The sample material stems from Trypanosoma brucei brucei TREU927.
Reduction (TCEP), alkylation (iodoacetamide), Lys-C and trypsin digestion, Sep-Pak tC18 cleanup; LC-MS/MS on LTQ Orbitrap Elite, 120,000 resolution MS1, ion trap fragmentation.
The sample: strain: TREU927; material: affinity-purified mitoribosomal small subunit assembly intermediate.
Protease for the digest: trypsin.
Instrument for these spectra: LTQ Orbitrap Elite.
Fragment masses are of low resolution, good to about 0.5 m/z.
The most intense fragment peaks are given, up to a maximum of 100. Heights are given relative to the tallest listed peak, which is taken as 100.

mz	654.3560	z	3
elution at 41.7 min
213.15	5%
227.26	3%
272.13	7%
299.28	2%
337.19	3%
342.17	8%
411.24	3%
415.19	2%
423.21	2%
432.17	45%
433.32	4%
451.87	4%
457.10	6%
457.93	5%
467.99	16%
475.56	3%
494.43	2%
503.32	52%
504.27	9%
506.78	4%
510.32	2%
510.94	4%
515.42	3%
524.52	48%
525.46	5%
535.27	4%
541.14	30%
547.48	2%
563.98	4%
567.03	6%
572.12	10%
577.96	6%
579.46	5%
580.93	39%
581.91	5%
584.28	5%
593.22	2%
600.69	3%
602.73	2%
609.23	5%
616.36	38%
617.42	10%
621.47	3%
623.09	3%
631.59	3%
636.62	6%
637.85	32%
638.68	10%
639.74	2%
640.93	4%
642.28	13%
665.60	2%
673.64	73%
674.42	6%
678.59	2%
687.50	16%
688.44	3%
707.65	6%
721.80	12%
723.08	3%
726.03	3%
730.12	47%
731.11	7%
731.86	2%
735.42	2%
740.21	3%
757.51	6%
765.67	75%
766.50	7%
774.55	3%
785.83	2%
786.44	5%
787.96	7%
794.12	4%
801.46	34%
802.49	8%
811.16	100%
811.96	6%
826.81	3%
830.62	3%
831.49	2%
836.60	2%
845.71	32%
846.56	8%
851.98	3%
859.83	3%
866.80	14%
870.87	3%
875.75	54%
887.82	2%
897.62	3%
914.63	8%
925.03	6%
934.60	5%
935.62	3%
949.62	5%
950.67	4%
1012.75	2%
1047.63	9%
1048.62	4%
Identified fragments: 272.13 y(2) | 432.17 y(3) | 503.32 y(4) | 616.36 y(5) | 687.50 y(6) | 801.46 y(7) | 914.63 y(8) | 934.60 b(9) | 467.99 b(9)²⁺ | 1047.63 b(10) | 524.52 b(10)²⁺ | 580.93 b(11)²⁺ | 637.85 b(12)²⁺ | 673.64 b(13)²⁺ | 730.12 b(14)²⁺ | 765.67 b(15)²⁺ | 845.71 b(16)²⁺ | 572.12 b(11)-H2O²⁺ | 433.32 y(3) isotope | 504.27 y(4) isotope | 617.42 y(5) isotope | 688.44 y(6) isotope | 802.49 y(7) isotope | 935.62 b(9) isotope | 1048.62 b(10) isotope
Suggested sequence: ALHAGHYALLINALAC[Carbamidomethyl]PR (prob. 0.99)
Modified residues: carbamidomethylation on C16 | Mass error: -0.2 ppm | Protein match: Pentacotripeptide-repeat region of PRORP domain-containing protein (Tb03.5L5.360, Q580V1) | Residues: 118-135 | Neutral mass: 1960.046 Da